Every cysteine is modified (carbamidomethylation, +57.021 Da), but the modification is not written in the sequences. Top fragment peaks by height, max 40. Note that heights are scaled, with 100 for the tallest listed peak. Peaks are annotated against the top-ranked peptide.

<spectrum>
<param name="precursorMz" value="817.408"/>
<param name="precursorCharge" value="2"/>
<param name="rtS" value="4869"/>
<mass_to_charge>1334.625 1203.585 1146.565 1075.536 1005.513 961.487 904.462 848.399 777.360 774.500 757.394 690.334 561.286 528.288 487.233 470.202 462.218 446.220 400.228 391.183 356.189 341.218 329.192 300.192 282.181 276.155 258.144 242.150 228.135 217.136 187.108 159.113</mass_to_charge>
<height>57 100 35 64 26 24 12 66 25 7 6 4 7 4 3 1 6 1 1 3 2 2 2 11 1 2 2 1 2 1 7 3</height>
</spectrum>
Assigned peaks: y2 +EK at 276.155; y3 +D at 391.183; y4 +A at 462.218; y5 +V at 561.286; y6 +E at 690.334; y7 +S at 777.360; y8 +A at 848.399; y9 +I at 961.487; y10 +N at 1075.536; y11 +A at 1146.565; y12 +G at 1203.585; y13 +M at 1334.625; b2 +SV at 187.108; b3 +L at 300.192; y2-H2O at 258.144; b3-H2O at 282.181; a2 at 159.113; internal-NI at 228.135
Best hit: SVLMGANIASEVADEK
Posterior probability: 99%
Matched intensity: 86% | Species: Homo sapiens | Stretches of unproven order: S1-V2, E15-K16

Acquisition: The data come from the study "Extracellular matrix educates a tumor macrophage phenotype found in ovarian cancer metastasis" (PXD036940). The sample under study is from Homo sapiens. Peptides were produced with trypsin as the protease. Measured on Q Exactive.